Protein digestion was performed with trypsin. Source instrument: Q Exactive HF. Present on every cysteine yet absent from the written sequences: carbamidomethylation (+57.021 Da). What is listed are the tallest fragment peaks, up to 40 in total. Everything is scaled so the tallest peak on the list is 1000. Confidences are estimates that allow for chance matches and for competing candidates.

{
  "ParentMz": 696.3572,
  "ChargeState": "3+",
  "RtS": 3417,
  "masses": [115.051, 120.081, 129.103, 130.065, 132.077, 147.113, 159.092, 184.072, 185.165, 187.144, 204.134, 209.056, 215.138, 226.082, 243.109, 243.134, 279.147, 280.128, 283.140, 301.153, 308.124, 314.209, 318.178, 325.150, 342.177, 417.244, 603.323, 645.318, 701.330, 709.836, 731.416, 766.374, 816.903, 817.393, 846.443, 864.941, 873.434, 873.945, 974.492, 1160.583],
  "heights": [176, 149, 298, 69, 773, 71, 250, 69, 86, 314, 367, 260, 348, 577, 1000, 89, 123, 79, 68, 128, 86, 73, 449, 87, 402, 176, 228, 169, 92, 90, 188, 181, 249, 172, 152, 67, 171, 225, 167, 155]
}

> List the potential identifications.
NQVLTLEEWQDKWVNGK
ID confidence: 99%

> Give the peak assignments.
147.113	y1
204.134	y2
318.178	y3
417.244	y4
603.323	y5
731.416	y6
846.443	y7
974.492	y8
1160.583	y9
645.318	y10^2+
709.836	y11^2+
766.374	y12^2+
816.903	y13^2+
873.434	y14^2+
243.109	b2
342.177	b3
129.103	y1-H2O
301.153	y3-NH3
701.330	y11-NH3^2+
864.941	y14-NH3^2+
226.082	b2-NH3
325.150	b3-NH3
187.144	LT-CO internal
215.138	LT internal
243.134	LE internal
314.209	VLT internal
159.092	W immonium

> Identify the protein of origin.
Thiopurine S-methyltransferase (TPMT, P51580), residues 21 to 37.